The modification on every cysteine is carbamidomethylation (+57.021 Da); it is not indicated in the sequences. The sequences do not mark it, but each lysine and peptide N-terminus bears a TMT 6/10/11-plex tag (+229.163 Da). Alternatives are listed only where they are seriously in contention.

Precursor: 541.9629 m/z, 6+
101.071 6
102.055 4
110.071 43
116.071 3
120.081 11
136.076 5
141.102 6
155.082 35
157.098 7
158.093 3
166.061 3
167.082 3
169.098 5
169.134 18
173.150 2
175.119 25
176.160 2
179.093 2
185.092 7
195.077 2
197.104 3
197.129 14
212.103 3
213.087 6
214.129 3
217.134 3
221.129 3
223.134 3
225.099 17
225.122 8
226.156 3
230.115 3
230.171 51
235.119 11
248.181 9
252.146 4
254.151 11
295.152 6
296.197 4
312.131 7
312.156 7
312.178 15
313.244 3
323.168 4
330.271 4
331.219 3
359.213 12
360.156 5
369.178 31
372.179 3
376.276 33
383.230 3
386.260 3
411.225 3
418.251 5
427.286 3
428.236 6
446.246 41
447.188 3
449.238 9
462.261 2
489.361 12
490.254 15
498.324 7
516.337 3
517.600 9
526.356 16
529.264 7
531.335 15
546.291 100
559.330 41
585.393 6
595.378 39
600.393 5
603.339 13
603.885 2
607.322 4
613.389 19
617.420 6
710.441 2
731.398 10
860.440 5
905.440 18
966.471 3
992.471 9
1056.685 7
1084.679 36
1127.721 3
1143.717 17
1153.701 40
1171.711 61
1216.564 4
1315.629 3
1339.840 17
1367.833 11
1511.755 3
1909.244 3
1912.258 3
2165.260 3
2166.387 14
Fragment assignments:
- 175.119: y(1)+ +R
- 312.178: y(2)+ +H
- 449.238: y(3)+ +H
- 225.122: y(3)++
- 546.291: y(4)+ +P
- 905.440: y(7)+ +PFD
- 992.471: y(8)+ +S
- 1216.564: y(10)+ +SH
- 1315.629: y(11)+ +V
- 1511.755: y(13)+ +PV
- 359.213: b(1)+ +E
- 446.246: b(2)+ +S
- 559.330: b(3)+ +I
- 1084.679: b(6)+ +PAK
- 1171.711: b(7)+ +S
- 1367.833: b(9)+ +PV
- 158.093: y(1)-NH3+
- 295.152: y(2)-NH3+
- 529.264: y(4)-NH3+
- 428.236: b(2)-H2O+
- 1153.701: b(7)-H2O+
- 331.219: a(1)+
- 418.251: a(2)+
- 531.335: a(3)+
- 1056.685: a(6)+
- 1143.717: a(7)+
- 1339.840: a(9)+
- 141.102: internal PA-CO
- 155.082: internal PG
- 157.098: internal GV
- 167.082: internal SP-H2O
- 169.098: internal PA
- 169.134: internal PV-CO
- 185.092: internal SP
- 197.104: internal SH-CO
- 197.129: internal PV
- 213.087: internal DP
- 225.099: internal SH
- 235.119: internal PH
- 254.151: internal VPG
- 296.197: internal PVV
- 312.131: internal SHS
- 312.156: internal VDP
- 360.156: internal PFD
- 369.178: internal PGVD
- 372.179: internal PHH
- 383.230: internal PVVS
- 411.225: internal VDPV
- 447.188: internal SPFD
- 498.324: internal AKS-H2O
- 516.337: internal AKS
- 526.356: internal PAK
- 607.322: internal PVVSHS
- 613.389: internal PAKS
- 710.441: internal PAKSP
- 102.055: imm. E
- 110.071: imm. H
- 120.081: imm. F
- 230.171: whole tag
What it could be: {"ESIPAKSPVPGVDPVVSHSPFDPHHR": "confident"}
Modifications: only the fixed ones
Explained intensity: 77%
Cleavages seen: 15 of 25
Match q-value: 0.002
Neutral mass: 3245.734 Da
Residues the ladder does not order: P4-K6, P8-V9, P10-D13, P14-V15, S17-H18, P20-D22

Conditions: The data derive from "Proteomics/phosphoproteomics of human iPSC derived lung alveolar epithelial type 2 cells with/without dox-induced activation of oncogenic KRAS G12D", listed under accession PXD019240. Material from Homo sapiens was analysed. Conditions of this sample: strain: iPSC line with NKX2-1 GFP and SFTPC tdTomato reporters; material: iPSC-derived alveolar epithelial type 2 cells; genotype: doxycycline-inducible KRAS G12D in AAVS1; extract: whole proteome; tmt mix: doxycycline vs vehicle. Proteins were proteolysed with trypsin. Mass spectrometer used: Q Exactive HF-X. Where isotope peaks gave a fragment's charge, it was converted to its singly charged m/z.